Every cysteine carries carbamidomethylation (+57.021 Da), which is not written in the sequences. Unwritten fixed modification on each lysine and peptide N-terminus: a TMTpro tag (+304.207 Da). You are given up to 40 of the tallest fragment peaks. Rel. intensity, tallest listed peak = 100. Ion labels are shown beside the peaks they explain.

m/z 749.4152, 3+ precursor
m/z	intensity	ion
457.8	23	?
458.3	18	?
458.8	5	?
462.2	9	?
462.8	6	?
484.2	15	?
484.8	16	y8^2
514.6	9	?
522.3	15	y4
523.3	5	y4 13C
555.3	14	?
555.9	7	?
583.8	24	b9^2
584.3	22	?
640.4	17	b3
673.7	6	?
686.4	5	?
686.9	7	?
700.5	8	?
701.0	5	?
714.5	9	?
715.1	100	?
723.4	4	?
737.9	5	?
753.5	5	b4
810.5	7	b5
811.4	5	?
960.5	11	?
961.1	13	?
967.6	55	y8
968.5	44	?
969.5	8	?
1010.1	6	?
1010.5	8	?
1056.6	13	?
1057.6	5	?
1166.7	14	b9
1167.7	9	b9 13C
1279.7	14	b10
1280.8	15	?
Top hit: TYAIGLDAGIPNAYPHLR (confidence 90%)
Chemical formula: C97[13C]7H161N25[15N]2O28 | Error: +2.6 ppm | Bond coverage: 6 of 17 | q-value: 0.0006 | Protein: Dihydrofolate reductase (KY5_5564, A0A291QG42) | Location: 75-92 | Measured neutral mass: 2245.224 Da

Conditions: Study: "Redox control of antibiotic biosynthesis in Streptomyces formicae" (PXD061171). Sample organism: Streptomyces formicae. Sample details: material: whole-cell biomass; medium: SFM agar; time: 5 days growth. Proteolysis was carried out with trypsin. Peptides were fragmented with CID and the spectra were recorded on Orbitrap Eclipse. The fragment scans are low resolution (about ±0.5 m/z).